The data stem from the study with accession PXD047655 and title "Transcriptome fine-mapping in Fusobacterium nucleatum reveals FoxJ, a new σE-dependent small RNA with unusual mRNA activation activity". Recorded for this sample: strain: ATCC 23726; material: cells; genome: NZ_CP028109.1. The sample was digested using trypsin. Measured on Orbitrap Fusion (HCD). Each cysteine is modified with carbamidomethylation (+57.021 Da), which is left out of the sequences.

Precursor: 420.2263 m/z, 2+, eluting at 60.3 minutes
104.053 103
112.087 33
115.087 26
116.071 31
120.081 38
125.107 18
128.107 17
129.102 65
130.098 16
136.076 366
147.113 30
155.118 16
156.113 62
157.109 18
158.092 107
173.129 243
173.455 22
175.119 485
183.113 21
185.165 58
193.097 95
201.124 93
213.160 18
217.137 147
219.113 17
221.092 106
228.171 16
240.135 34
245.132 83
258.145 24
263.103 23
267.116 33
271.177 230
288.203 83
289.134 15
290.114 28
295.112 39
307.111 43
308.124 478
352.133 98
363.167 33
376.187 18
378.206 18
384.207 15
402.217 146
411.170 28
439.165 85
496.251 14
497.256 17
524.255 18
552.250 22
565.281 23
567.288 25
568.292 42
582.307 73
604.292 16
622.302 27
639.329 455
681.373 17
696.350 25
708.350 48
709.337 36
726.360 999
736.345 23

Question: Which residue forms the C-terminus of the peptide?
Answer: Arginine, written R.

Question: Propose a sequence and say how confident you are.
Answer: ISGYMLR (confident)

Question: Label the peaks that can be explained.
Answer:
175.119 y1
288.203 y2
582.307 y4
639.329 y5
726.360 y6
201.124 b2
258.145 b3
552.250 b5
157.109 y1-H2O
158.092 y1-NH3
271.177 y2-NH3
402.217 y3-NH3
565.281 y4-NH3
622.302 y5-NH3
708.350 y6-H2O
709.337 y6-NH3
183.113 b2-H2O
240.135 b3-H2O
173.129 a2
524.255 a5
193.097 internal GY-CO
217.137 internal ML-CO
221.092 internal GY
245.132 internal ML
267.116 internal YM-CO
290.114 internal SGY-H2O
295.112 internal YM
308.124 internal SGY
352.133 internal GYM
439.165 internal SGYM
104.053 imm. M
112.087 imm. R-NH3
136.076 imm. Y

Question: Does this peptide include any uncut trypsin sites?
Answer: No site was missed.

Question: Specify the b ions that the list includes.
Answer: b2, b3 and b5.